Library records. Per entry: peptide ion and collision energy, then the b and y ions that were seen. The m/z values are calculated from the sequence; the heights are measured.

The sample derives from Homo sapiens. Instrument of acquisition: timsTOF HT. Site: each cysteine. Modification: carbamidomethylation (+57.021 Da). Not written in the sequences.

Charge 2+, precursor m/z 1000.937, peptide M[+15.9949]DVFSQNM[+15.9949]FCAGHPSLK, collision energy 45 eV
263.070	38	b2+
362.138	62	b3+
444.282	73	y4+
509.206	34	b4+
638.362	64	y6+
709.399	39	y7+
869.430	31	y8+
1016.498	100	y9+
1163.534	56	y10+
1277.577	38	y11+
1557.592	41	b13+

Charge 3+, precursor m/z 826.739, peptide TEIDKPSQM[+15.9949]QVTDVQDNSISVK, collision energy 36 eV
333.213	46	y3+
344.182	48	b3+
450.227	77	b8++
523.745	65	b9++
533.329	50	y5+
587.304	60	b5+
587.774	67	b10++
603.304	100	y11++
637.308	49	b11++
647.372	59	y6+
687.832	52	b12++
745.346	55	b13++
762.399	89	y7+
890.458	46	y8+
899.447	30	b8+
946.457	38	y17++
989.526	54	y9+
1010.504	53	y18++
1016.960	45	b18++
1068.018	34	y19++
1104.553	35	y10+
1124.560	29	y20++
1174.541	34	b10+
1205.601	46	y11+

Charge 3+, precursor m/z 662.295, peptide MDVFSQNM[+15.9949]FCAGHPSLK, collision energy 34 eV
444.282	72	y4+
638.362	68	y6+
709.399	36	y7+
746.837	64	y13++
820.371	100	y14++
869.430	53	y8+
1277.577	56	y11+

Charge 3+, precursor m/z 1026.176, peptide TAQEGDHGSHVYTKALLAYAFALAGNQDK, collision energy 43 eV
487.215	21	b5+
561.263	37	y5+
632.300	67	y6+
739.301	100	b7+
745.384	34	y7+
791.866	59	b15++
816.421	87	y8+
847.467	23	y16++
848.408	83	b16++
883.354	37	b9+
904.950	40	b17++
940.469	31	b18++
963.489	30	y9+
1022.000	94	b19++
1034.526	32	y10+
1057.519	34	b20++
1131.053	29	b21++
1166.572	83	b22++
1169.613	66	y22++
1197.590	85	y11+
1223.114	62	b23++
1258.632	48	b24++
1268.627	53	y12+
1324.167	59	y25++
1465.707	38	b28++

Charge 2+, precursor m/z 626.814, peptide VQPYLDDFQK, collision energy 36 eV
228.134	3	b2+
275.171	4	y2+
325.187	1	b3+
422.240	10	y3+
537.267	5	y4+
601.334	1	b5+
652.294	24	y5+
765.378	38	y6+
928.441	25	y7+
978.457	1	b8+
1025.494	100	y8+
1106.515	1	b9+
1153.552	1	y9+

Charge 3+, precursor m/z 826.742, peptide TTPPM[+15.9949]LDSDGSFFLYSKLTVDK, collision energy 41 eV
262.140	100	y2+
462.256	68	y4+
575.340	53	y5+
703.435	75	y6+
790.467	78	y7+
853.935	77	y15++
911.449	62	y16++
953.530	70	y8+
1008.985	79	b18++
1059.509	62	b19++
1066.614	97	y9+
1138.561	83	y20++
1166.556	55	b21++

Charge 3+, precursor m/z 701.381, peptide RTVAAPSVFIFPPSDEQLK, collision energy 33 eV
260.197	4	y2+
342.195	2	b7++
357.224	4	b3+
388.255	3	y3+
391.730	21	b8++
408.709	6	y7++
428.262	4	b4+
457.235	93	y8++
465.264	23	b9++
499.299	10	b5+
517.298	14	y4+
521.806	16	b10++
530.769	34	y9++
587.311	10	y10++
595.340	8	b11++
596.352	5	b6+
632.325	4	y5+
643.866	6	b12++
660.845	5	y11++
683.383	9	b7+
692.393	9	b13++
719.357	5	y6+
782.452	72	b8+
793.422	4	b15++
816.410	39	y7+
837.940	4	y15++
913.463	100	y8+
929.520	61	b9+
973.517	20	y18++
1042.604	27	b10+
1060.531	27	y9+
1173.615	5	y10+
1189.673	14	b11+
1320.683	3	y11+

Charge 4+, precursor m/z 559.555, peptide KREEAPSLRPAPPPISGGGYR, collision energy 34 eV
399.709	14	b7++
452.225	11	y4+
452.238	10	y9++
509.247	13	y5+
534.301	9	b9++
543.289	9	b4+
582.828	15	b10++
596.279	23	y6+
614.326	14	b5+
618.346	100	b11++
666.873	22	b12++
709.363	10	y7+
711.378	7	b6+
762.918	10	y15++
798.410	4	b7+
806.416	15	y8+
811.444	17	y16++
903.468	7	y9+
1067.596	5	b9+
1164.648	8	b10+
1168.611	8	y12+

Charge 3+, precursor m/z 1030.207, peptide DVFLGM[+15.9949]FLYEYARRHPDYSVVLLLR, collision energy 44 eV
475.255	71	b4+
587.845	71	y10++
656.375	100	y11++
889.440	60	b14++
957.970	35	b15++
962.603	31	y8+
1006.496	37	b16++
1064.010	74	b17++
1075.579	40	y17++
1174.683	28	y10+
1231.570	51	b10+
1311.742	36	y11+
1457.752	33	b24++

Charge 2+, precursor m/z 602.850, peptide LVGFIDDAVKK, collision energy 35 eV
275.208	47	y2+
374.276	38	y3+
417.250	64	b4+
445.313	58	y4+
560.340	54	y5+
675.367	100	y6+
788.451	66	y7+
930.493	36	b9+
935.520	79	y8+
992.541	55	y9+
1091.609	35	y10+

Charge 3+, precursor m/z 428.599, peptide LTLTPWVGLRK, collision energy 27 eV
428.264	100	y7++
473.319	65	y4+
572.388	99	y5+
758.467	94	y6+
855.520	52	y7+
956.568	52	y8+

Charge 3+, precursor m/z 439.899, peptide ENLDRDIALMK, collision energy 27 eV
391.237	70	y3+
462.274	100	y4+
481.260	71	y8++
537.802	29	y9++
575.359	40	y5+
594.824	48	y10++
743.332	35	b6+
927.453	31	b8+

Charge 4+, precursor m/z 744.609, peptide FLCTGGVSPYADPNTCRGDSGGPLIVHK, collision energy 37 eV
261.160	26	b2+
284.172	28	y2+
383.240	80	y3+
496.324	43	y4+
522.238	29	b4+
579.260	23	b5+
609.408	33	y5+
636.281	22	b6+
698.362	35	y13++
706.461	31	y6+
735.349	27	b7+
748.886	21	y14++
763.482	32	y7+
805.907	71	y15++
822.381	42	b8+
854.433	39	y16++
907.536	16	y9+
911.947	100	y17++
919.434	29	b9+
947.465	37	y18++
1028.997	20	y19++
1077.523	39	y20++
1082.498	28	b10+
1121.039	30	y21++
1227.595	30	y24++
1395.716	20	y13+